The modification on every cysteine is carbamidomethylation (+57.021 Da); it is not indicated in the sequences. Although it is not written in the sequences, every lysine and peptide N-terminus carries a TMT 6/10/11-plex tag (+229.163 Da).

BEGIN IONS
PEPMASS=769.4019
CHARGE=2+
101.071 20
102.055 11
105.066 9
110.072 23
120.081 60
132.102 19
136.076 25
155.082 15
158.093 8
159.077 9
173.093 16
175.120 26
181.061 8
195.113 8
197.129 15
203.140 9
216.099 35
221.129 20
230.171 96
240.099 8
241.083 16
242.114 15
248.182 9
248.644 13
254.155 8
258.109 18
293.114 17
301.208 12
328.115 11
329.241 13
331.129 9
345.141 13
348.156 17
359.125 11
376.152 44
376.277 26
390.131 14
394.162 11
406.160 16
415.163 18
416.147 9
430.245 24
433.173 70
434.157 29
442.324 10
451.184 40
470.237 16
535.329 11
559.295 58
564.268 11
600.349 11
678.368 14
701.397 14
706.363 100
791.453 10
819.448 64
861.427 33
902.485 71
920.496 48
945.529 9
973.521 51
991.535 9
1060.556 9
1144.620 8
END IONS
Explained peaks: 101.071 -> Imm-Q, 102.055 -> Imm-E, 120.081 -> Imm-F, 132.102 -> y1, 203.140 -> y2, 230.171 -> tag ion, 301.208 -> b1, 345.141 -> int SQE, 406.160 -> int EEF, 559.295 -> b3, 678.368 -> a4, 706.363 -> b4, 791.453 -> a5, 819.448 -> b5, 902.485 -> b6-H2O, 920.496 -> b6, 973.521 -> b7-H2O, 991.535 -> b7, 1060.556 -> b8-H2O
Putative peptide: AEEFLTASQEAL
Match confidence: firm
Lower-ranked matches: none
PTMs: only the fixed ones | Chemical formula: C65[13C]4H109N14[15N]O24 | Mass error: +1.2 ppm | Explained intensity: 47% | Protein: Serine/threonine-protein phosphatase 2A 56 kDa regulatory subunit delta isoform (PPP2R5D, Q14738) | Protein's organism: Homo sapiens

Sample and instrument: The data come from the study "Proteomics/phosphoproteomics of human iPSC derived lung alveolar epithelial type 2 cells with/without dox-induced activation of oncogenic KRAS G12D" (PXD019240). Species: Homo sapiens. Protease for the digest: trypsin. Acquisition was done on Q Exactive HF-X. The software merged each recognised isotope cluster into one peak at charge 1.